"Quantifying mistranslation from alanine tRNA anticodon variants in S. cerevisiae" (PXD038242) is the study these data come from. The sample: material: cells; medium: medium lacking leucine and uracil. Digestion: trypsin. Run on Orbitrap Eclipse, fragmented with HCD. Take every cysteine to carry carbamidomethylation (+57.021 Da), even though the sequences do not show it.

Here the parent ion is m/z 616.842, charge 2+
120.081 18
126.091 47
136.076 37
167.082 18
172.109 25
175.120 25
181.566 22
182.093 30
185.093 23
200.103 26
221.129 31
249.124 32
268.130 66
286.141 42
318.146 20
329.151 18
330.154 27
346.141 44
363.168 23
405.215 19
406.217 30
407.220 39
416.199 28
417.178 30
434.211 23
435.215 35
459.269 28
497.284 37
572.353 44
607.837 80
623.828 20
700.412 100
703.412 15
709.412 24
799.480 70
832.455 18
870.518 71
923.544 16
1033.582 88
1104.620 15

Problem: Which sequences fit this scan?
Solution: QAYAVQLK[+42.0106]NR
P(correct): 99%

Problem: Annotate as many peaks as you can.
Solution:
m/z 175.120: y1
m/z 459.269: y3
m/z 572.353: y4
m/z 700.412: y5
m/z 799.480: y6
m/z 870.518: y7
m/z 1033.582: y8
m/z 1104.620: y9
m/z 200.103: b2
m/z 363.168: b3
m/z 182.093: b2-H2O
m/z 346.141: b3-NH3
m/z 417.178: b4-NH3
m/z 172.109: a2
m/z 607.837: prec-H2O^2+
m/z 405.215: internal-AYAV
m/z 126.091: K(ac)-NH3 immonium
m/z 136.076: Y immonium